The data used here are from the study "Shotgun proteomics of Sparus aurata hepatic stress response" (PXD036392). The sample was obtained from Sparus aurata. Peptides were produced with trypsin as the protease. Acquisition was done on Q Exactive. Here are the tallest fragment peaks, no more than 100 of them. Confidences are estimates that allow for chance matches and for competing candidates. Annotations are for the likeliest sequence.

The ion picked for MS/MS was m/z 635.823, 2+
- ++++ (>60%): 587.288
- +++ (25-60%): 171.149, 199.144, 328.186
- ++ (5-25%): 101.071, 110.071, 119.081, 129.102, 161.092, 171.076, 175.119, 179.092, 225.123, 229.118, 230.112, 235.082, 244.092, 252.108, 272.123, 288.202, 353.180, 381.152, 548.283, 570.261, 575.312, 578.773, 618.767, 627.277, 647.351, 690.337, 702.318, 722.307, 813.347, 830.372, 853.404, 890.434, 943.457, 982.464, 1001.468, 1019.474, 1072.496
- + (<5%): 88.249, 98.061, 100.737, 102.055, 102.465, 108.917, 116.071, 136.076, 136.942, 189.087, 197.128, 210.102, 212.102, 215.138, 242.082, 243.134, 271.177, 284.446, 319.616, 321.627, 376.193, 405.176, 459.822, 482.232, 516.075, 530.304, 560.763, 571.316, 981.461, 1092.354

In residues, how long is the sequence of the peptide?
The peptide is 11 residues long.

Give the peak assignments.
y1 +R at 175.12, y3 +SN at 376.19, y5 +PN at 587.29, y6 +D at 702.32, y7 +Q at 830.37, y8 +L at 943.46, y9 +E at 1072.50, b2 +VV at 199.14, b3 +E at 328.19, y5-NH3 at 570.26, y7-NH3 at 813.35, a2 at 171.15, int. PN at 212.10, int. EL-CO at 215.14, int. EL-H2O at 225.12, int. VE at 229.12, int. EL at 243.13, int. QD at 244.09, imm(Q) at 101.07, imm(E) at 102.06

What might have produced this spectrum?
#1 VVELQDPNSNR 99%